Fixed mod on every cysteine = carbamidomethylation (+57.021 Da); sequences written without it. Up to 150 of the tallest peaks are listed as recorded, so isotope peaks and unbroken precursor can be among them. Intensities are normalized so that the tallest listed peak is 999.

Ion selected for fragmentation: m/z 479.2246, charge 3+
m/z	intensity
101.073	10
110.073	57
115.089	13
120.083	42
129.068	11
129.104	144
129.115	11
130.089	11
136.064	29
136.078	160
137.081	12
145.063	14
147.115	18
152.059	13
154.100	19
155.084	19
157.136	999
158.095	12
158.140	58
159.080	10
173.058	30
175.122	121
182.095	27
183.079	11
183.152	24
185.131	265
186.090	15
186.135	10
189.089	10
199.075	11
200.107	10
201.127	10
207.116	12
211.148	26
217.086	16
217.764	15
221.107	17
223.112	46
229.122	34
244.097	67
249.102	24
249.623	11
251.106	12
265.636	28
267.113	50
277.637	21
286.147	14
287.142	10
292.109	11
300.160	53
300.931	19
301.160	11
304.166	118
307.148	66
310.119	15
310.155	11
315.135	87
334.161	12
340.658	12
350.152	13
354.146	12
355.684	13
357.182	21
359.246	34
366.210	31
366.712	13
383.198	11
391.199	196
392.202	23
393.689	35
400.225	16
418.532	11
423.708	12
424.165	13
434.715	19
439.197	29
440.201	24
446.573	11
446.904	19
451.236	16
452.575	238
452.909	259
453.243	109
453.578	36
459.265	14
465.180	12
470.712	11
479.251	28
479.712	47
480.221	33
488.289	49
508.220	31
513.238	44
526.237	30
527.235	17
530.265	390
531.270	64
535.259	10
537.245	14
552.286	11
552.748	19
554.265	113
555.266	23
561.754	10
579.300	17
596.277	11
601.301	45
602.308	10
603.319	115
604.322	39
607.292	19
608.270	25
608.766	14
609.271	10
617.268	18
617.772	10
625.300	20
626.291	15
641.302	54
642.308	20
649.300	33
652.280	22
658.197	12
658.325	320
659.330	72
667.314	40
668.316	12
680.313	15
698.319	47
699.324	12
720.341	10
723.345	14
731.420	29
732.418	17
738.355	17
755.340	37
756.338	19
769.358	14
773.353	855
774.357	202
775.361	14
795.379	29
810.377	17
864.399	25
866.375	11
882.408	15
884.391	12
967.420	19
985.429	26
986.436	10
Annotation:
110.07: imm H
129.12: imm R
136.08: imm Y
137.08: imm Y isotope
157.14: a2
158.10: y1-NH3
158.14: a2 isotope
175.12: y1
185.13: b2
186.14: b2 isotope
244.10: int DAG
277.64: y4++
287.14: y2-NH3
304.17: y2
334.16: b6++
340.66: y6-H2O++
354.15: int HTD
391.20: y3
392.20: y3 isotope
451.24: b4
552.29: b5
552.75: y10-H2O++
554.27: y4
555.27: y4 isotope
561.75: y10++
617.27: y11-H2O++
617.77: y11-H2O++ isotope
641.30: y5
642.31: y5 isotope
649.30: b6-H2O
667.31: b6
668.32: b6 isotope
680.31: y6-H2O
698.32: y6
699.32: y6 isotope
720.34: b7-H2O
738.36: b7
769.36: y7
795.38: b8
864.40: b9-H2O
866.38: y8-H2O
882.41: b9
884.39: y8
967.42: y9-H2O
985.43: y9
986.44: y9 isotope
Candidates: {"ALEHTDAGSYSER": "90%"}
PTMs: none; Theoretical neutral mass: 1434.6375 Da; Explained intensity: 37%; Bond coverage: 11 of 12; Protein's organism: Brochothrix thermosphacta; Observed mass: 1434.652 Da; Order not fixed by the main ion series: A1-L2

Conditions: Sample details: material: bacterial cells; medium: meat simulation medium; time: exponential growth phase. Digestion protease: trypsin. Run on Q Exactive HF-X, fragmented with HCD.